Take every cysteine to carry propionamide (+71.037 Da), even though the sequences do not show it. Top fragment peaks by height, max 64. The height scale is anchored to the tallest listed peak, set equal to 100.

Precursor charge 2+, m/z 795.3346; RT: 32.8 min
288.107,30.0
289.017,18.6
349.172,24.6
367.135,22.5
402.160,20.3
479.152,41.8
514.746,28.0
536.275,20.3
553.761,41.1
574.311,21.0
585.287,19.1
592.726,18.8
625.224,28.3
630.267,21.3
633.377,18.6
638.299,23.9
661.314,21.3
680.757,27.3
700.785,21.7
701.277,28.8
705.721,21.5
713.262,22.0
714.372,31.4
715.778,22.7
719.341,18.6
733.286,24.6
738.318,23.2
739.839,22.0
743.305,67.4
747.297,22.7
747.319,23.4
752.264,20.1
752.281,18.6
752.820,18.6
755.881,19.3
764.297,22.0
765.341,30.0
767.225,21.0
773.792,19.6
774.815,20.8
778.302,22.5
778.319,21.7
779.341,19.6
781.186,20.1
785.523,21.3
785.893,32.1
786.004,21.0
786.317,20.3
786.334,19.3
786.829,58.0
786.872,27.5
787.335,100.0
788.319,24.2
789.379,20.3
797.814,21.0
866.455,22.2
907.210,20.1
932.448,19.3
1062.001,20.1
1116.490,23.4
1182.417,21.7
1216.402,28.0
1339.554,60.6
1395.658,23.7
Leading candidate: NHDEESLECLCR (prob. 90%)
Modified residues: only the fixed ones
Theoretical neutral mass: 1588.6610 Da
Mass error: -4.0 ppm
Backbone bonds with an ion: 4 of 11
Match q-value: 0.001
Order not fixed by the main ion series: H2-D3, S6-L7, E8-R12
Annotation:
367.135 → b3
479.152 → b4-NH3
625.224 → b5
738.318 → y11²⁺
765.341 → y5
786.334 → p-H2O²⁺
786.829 → p-NH3²⁺
787.335 → p-NH3²⁺+i

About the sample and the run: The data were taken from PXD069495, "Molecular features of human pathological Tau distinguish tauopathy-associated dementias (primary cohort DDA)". The sample under study is from Homo sapiens. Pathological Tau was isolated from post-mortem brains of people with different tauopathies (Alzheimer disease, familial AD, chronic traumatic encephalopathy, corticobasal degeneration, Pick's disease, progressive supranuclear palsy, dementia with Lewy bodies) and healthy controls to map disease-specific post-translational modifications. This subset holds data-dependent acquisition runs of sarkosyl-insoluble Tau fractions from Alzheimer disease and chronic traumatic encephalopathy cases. The sample: material: cerebral cortex; clinical group: chronic traumatic encephalopathy; extract: sarkosyl-insoluble fraction. The proteins had been digested by trypsin. The peptides were measured on timsTOF Pro.